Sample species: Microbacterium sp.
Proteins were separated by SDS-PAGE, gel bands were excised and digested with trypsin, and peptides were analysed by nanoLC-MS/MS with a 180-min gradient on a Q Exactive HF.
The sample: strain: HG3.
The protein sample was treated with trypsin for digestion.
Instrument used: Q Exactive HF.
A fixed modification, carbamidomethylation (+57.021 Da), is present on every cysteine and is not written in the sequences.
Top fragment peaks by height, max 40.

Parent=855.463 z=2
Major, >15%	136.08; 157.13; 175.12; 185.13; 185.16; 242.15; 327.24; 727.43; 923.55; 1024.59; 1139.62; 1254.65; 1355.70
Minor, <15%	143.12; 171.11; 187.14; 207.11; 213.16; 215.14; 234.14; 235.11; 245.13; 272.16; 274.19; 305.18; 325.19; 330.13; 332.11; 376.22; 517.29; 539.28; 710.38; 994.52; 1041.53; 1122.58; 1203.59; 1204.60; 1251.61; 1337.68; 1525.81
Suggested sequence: ALGLTDDTPVPLGWVR
Estimated confidence: 99%
Molecular formula: C78H124N20O23; Theoretical neutral mass: 1708.9148 Da; Intensity explained: 70%; Cleavages seen: 11 of 15; Neutral mass: 1708.911 Da
Fragment matches:
- y1, 175.12
- y2, 274.19
- y4, 517.29
- y6, 727.43
- y8, 923.55
- y9, 1024.59
- y10, 1139.62
- y11, 1254.65
- y12, 1355.70
- y14, 1525.81
- b2, 185.13
- b3, 242.15
- y12-18, 1337.68
- a2, 157.13
- internal LG-28, 143.12
- internal LG, 171.11
- internal LT-28, 187.14
- internal LT, 215.14
- internal GLT, 272.16
- internal TDD, 332.11